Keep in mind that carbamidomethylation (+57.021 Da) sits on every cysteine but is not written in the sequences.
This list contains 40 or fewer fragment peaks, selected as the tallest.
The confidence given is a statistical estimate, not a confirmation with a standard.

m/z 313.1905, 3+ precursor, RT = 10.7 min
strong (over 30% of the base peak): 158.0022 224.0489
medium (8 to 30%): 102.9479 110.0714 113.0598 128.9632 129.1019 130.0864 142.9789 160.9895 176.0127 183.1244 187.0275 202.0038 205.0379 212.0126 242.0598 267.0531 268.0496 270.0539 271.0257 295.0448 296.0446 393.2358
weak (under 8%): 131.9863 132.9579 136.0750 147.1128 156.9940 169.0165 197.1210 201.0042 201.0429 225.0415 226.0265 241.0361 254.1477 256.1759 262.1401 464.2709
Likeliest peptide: RVHAVIDK, 0.90
Mods: none; Theoretical neutral mass: 936.5505 Da; Error: -0.9 ppm; Explained intensity: 14%; Bonds covered: 5 of 7; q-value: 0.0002; Neutral mass: 936.550 Da; Order taken from the database: R1-V2, V5-I6
Ions assigned: {"immonium H": 110.0714, "b_3": 393.2358, "y_1-NH3": 130.0864, "y_1-H2O": 129.1019, "y_1": 147.1128, "b_4": 464.2709, "b_3 2+": 197.1210, "y_2": 262.1401, "b_2": 256.1759}

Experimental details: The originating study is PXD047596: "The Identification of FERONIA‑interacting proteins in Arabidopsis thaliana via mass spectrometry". Sample source (organism): Arabidopsis thaliana. Proteolysis was carried out with trypsin. Instrument: Q Exactive HF-X; fragmentation: HCD.